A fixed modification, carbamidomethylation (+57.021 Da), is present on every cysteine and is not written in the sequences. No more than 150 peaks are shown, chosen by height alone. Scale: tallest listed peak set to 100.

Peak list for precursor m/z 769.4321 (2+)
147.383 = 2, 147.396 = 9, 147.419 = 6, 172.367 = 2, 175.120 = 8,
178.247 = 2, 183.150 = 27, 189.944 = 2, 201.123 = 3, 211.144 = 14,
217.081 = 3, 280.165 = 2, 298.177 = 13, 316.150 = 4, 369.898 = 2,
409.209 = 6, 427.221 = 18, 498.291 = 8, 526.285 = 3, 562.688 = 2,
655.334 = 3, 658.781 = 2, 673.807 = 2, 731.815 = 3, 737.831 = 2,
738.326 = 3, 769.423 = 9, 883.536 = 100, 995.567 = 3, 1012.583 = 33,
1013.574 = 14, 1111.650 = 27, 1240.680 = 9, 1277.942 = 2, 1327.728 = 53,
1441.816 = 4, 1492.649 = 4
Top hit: PLSEVEPAAEIVKR
Probability correct: 90%
Other possibilities: nothing close
Molecular formula: C68H116N18O22 | Theoretical neutral mass: 1536.8512 Da | Precursor mass error: -1.0 ppm | Intensity explained: 80% | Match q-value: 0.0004 | Precursor neutral mass: 1536.850 Da | Order taken from the database: P1-L2, P7-K13
Peaks accounted for: y1 +R (175.12), y8 (883.54), y9 +E (1012.58), y10 +V (1111.65), y12 +SE (1327.73), b2 +PL (211.14), b3 +S (298.18), b4 +E (427.22), b5 +V (526.29), b6 +E (655.33), b3-18 (280.17), b4-18 (409.21), a2 (183.15), a5 (498.29), internal LS (201.12), internal SE (217.08), internal SEV (316.15)

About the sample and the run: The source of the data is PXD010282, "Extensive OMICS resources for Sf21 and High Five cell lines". The study's record names Spodoptera frugiperda and Trichoplusia ni. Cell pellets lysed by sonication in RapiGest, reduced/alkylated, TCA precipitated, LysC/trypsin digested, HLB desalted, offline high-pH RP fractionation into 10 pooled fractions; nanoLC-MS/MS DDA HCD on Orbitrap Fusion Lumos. Recorded for this sample: strain: High Five; material: cells; extract: tryptic peptides, high pH reversed-phase prefractionated; method: MaxQuant Andromeda peak list, HCD FTMS. Proteins were digested with trypsin. Processing: isotope clusters collapsed and converted to charge 1; other peaks left as measured.